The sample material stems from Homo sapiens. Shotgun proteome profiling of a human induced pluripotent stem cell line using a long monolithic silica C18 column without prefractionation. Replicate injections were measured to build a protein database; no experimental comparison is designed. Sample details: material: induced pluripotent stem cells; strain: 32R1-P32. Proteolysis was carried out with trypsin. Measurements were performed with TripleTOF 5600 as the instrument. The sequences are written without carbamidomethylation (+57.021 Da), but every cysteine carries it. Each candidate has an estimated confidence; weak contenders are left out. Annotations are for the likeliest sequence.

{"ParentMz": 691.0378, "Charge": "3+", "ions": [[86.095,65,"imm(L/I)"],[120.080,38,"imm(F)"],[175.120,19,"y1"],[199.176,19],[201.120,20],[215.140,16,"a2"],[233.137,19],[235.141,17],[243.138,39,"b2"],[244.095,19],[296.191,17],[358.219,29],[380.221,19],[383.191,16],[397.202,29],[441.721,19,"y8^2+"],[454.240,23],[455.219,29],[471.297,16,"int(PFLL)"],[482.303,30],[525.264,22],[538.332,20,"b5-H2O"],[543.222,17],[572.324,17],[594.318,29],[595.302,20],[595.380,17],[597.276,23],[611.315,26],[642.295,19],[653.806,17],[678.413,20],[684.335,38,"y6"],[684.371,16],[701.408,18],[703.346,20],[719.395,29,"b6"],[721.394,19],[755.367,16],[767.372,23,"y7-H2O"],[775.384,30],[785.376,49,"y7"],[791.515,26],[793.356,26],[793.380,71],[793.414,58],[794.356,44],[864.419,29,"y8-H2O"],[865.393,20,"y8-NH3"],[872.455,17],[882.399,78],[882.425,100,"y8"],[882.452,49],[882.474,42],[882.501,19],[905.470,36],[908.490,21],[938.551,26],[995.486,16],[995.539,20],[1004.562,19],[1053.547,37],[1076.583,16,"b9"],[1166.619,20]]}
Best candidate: ELISLYPFLLPTSSSFTR
Probability correct: 90%
Modifications: none
Chemical formula: C98H151N21O28
Matched intensity: 30%
Measured neutral mass: 2070.092 Da